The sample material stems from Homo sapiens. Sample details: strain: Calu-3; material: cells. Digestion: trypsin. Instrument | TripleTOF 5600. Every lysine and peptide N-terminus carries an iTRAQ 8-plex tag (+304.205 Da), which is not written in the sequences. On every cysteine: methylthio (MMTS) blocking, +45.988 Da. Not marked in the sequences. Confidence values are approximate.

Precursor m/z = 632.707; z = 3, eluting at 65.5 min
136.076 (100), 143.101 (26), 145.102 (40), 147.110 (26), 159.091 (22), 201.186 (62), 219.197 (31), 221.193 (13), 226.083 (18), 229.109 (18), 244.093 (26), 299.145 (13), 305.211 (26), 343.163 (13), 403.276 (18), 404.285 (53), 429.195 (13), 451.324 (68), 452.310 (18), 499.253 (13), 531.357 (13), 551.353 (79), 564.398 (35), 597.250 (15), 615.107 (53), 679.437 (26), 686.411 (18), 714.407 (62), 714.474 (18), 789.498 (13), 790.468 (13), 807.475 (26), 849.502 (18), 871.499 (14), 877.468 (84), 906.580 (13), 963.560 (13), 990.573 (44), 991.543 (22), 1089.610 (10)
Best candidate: VFYYLVQDLK (confidence 99%)
Chemical formula: C78[13C]14H142N18[15N]2O22; Theoretical neutral mass: 1895.1018 Da; Bonds covered: 9 of 9; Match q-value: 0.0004; Neutral mass: 1895.099 Da; Order taken from the database: none
Ion assignments:
immonium Y 136.076
b4 877.468
b2 551.353
y1 451.324
b3 714.407
b1 404.285
b5 990.573
y2 564.398
y3 679.437
internal-QD 244.093
tag ion 305.211
y4 807.475
a3 686.411
internal-VQD 343.163
y4-NH3 790.468
b6 1089.610